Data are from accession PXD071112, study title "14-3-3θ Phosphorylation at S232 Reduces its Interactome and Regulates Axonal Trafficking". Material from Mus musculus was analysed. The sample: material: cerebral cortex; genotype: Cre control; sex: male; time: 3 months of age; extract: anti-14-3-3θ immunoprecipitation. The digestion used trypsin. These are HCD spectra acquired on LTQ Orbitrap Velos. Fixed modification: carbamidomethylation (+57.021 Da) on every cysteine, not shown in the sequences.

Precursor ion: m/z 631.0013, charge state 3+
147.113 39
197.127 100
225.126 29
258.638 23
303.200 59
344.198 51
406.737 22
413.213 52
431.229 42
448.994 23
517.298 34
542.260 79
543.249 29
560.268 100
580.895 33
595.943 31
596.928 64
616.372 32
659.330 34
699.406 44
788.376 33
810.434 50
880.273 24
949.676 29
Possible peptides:
1. [+26.0157]-LGFSEVELVQM[+15.9949]VVDGVK | 90%
Theoretical neutral mass: 1889.9809 Da; Backbone bonds with an ion: 10 of 16; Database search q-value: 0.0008; Protein: Creatine kinase B-type (Ckb, Q04447); Taxon: Mus musculus; Residues whose order the peaks leave open: L1-G2, L8-M11, V13-D14, G15-V16
Fragment matches: 147.113 y1; 197.127 b2; 303.200 y3; 344.198 b3; 413.213 b4-H2O; 431.229 b4; 517.298 y5; 542.260 b5-H2O; 560.268 b5; 616.372 y6; 659.330 b6; 699.406 y7-CH4SO; 788.376 b7